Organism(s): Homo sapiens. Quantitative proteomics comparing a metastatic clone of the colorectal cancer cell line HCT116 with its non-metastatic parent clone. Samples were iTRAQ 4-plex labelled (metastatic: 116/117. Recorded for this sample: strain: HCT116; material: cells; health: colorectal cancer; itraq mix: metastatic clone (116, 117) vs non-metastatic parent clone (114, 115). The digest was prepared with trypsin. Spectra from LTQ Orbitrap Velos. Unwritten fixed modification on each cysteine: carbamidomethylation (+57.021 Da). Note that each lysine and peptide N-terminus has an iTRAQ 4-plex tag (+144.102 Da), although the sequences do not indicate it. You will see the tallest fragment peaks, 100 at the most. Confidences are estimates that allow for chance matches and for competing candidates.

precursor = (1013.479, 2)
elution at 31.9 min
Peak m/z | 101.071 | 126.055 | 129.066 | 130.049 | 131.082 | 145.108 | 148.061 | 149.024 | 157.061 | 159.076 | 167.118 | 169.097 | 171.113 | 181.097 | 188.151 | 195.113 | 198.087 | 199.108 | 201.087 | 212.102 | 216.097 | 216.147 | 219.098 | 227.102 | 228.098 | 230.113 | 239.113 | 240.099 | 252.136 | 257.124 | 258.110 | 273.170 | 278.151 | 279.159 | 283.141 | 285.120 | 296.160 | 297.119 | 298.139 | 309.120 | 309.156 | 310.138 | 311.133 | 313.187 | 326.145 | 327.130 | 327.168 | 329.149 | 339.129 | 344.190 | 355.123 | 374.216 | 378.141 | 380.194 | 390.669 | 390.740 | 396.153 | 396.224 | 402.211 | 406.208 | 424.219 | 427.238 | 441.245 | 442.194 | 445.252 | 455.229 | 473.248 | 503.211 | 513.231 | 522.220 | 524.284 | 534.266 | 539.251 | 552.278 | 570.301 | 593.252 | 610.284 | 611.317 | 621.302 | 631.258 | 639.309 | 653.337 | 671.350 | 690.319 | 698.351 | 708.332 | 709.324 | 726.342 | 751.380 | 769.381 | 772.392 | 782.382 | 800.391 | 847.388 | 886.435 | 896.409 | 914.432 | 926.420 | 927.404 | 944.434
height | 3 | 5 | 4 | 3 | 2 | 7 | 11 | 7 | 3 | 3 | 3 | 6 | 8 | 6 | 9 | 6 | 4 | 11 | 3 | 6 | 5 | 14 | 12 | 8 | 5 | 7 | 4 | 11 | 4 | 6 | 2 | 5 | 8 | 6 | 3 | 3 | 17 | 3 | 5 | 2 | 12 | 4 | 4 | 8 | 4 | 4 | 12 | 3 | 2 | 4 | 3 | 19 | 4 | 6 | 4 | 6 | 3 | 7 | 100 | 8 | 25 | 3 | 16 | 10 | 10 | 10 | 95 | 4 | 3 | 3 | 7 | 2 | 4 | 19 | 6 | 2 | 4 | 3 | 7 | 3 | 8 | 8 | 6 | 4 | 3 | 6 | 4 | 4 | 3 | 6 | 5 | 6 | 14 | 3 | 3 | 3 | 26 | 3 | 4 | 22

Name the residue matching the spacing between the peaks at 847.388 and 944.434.
Difference 97.046, in line with proline (P) (residue mass 97.053).

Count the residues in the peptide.
It has 19 residues.

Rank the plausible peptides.
#1 AGEAPTENPAPPTQQSSAE (confidence 0.99)

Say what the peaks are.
{"b3": 402.211, "b4": 473.248, "b8": 914.432, "PPTQ internal": 424.219, "y9": 944.434, "PPTQQ internal": 552.278, "a3": 374.216, "PPT internal": 296.160, "b1": 216.147, "b7": 800.391, "y2": 219.098, "PTQ internal": 327.168, "PTQ-H2O internal": 309.156, "GEA-H2O internal": 240.099, "PT internal": 199.108, "y1": 148.061, "a4": 445.252, "PTEN internal": 442.194, "a1": 188.151, "b6-H2O": 653.337, "PPTQQS internal": 639.309, "PT-CO internal": 171.113, "PPT-H2O internal": 278.151, "TQ internal": 230.113, "cleaved tag": 145.108, "PP internal": 195.113, "QQ internal": 257.124, "b6": 671.350, "PT-H2O internal": 181.097, "NPAP internal": 380.194, "b5": 570.301, "b7-H2O": 782.382, "NP internal": 212.102, "AP internal": 169.097, "a7": 772.392, "b2": 273.170, "EAP internal": 298.139, "QS internal": 216.097, "QS-H2O internal": 198.087, "y9-NH3": 927.404, "PTENPA internal": 610.284, "y5-H2O": 503.211, "NPA internal": 283.141, "y2-H2O": 201.087, "y1-H2O": 130.049, "y8": 847.388, "SA internal": 159.076, "a8": 886.435, "Imm-Q": 101.071, "y9-H2O": 926.420, "PP-CO internal": 167.118, "SA-CO internal": 131.082, "GEA internal": 258.110}